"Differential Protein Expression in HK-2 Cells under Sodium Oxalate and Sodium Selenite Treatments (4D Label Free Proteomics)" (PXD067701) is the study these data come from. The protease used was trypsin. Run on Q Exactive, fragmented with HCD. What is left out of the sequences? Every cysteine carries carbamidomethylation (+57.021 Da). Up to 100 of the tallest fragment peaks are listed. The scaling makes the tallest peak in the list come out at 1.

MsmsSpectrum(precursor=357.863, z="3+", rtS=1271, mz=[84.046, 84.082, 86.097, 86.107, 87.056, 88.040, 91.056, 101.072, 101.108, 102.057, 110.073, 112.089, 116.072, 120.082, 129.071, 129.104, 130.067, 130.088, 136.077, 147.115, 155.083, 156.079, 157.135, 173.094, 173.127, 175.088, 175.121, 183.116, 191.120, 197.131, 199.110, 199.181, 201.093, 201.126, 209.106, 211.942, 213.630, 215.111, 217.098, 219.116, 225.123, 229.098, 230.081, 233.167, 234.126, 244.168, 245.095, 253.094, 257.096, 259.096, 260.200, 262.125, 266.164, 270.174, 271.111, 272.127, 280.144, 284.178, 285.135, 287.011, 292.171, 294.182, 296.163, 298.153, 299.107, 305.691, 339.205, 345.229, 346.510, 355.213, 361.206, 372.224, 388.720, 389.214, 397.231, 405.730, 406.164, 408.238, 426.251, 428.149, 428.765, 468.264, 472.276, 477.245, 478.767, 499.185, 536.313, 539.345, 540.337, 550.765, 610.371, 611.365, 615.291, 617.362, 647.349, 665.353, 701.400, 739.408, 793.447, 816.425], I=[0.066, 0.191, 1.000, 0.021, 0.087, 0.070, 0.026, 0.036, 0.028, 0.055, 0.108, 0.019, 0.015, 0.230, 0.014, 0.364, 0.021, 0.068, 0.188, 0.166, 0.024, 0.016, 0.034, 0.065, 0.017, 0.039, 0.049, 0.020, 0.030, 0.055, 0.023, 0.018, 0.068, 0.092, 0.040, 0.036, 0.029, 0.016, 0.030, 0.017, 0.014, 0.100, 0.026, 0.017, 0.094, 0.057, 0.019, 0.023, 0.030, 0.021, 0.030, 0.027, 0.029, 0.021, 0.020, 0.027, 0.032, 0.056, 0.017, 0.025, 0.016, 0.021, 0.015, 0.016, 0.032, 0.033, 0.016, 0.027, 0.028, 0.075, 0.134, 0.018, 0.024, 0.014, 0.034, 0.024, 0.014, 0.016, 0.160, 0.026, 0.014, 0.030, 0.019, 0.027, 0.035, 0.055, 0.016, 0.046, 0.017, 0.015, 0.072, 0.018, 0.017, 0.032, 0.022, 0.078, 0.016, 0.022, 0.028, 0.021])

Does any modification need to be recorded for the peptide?
No, nothing to report.

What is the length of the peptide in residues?
Its length is 10 residues.

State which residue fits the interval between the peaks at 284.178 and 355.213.
Subtraction gives 71.035, which matches the residue mass of alanine (A) (71.037).

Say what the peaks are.
147.115: y1, 284.178: y2, 355.213: y3, 426.251: y4, 213.630: y4²⁺, 270.174: y5²⁺, 610.371: y6, 305.691: y6²⁺, 739.408: y7, 405.730: y8²⁺, 262.125: b2, 129.104: y1-H2O, 130.088: y1-NH3, 266.164: y2-H2O, 408.238: y4-H2O, 361.206: y7-H2O²⁺, 245.095: b2-NH3, 87.056: a1, 234.126: a2, 191.120: internal-FA-CO, 209.106: internal-AH, 219.116: internal-FA, 272.127: internal-AEA, 280.144: internal-AAH, 84.046: imm(E-H2O), 84.082: imm(K-NH3), 86.097: imm(L/I), 101.108: imm(K), 102.057: imm(E), 110.073: imm(H), 120.082: imm(F)

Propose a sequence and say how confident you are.
NFAEALAAHK
Match confidence: 99%

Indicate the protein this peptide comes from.
Protein disulfide-isomerase (P4HB, P07237), residues 33 to 42.

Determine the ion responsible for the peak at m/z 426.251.
mz=426.251; ion=y4; description=the last 4 residues (AAHK), charge 1+